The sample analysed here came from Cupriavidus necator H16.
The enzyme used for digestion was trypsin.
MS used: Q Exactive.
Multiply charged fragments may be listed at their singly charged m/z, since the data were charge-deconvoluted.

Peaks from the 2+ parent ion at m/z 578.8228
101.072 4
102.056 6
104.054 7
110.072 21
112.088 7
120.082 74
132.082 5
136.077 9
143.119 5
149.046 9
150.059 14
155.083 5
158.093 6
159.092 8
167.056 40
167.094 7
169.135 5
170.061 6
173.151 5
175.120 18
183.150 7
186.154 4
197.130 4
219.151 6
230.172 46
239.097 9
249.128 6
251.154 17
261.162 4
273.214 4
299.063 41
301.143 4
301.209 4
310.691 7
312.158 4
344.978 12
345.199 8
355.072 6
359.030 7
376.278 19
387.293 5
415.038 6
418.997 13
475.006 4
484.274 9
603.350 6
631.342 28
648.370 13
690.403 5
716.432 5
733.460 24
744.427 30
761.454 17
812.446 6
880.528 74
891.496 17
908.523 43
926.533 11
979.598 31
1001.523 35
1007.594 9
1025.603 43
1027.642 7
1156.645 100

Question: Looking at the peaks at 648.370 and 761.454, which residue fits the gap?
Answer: The observed gap, 113.084, agrees with the residue mass of leucine or isoleucine (L/I), 113.084.

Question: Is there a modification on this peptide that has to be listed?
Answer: Yes, it bears a TMT 6/10/11-plex tag on the N-terminus.

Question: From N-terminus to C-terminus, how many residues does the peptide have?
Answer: Peptide length = 7 residues.

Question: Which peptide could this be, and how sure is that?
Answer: [+229.1629]-DRFLFVM, 95%

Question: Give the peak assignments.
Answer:
150.06,y1 +M
249.13,y2 +V
812.45,y6
345.20,b1 +[+229.1629]-D
648.37,b3 +RF
761.45,b4 +L
908.52,b5 +F
1007.59,b6 +V
484.27,b2-NH3
631.34,b3-NH3
744.43,b4-NH3
891.50,b5-NH3
733.46,a4
880.53,a5
979.60,a6
1156.65,precursor
104.05,immonium M
112.09,immonium R-NH3
120.08,immonium F
230.17,cleaved tag

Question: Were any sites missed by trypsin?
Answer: Missed after R2; count 1.

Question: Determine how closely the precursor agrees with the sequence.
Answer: The theoretical m/z is 578.8229, which gives an error of -0.3 ppm.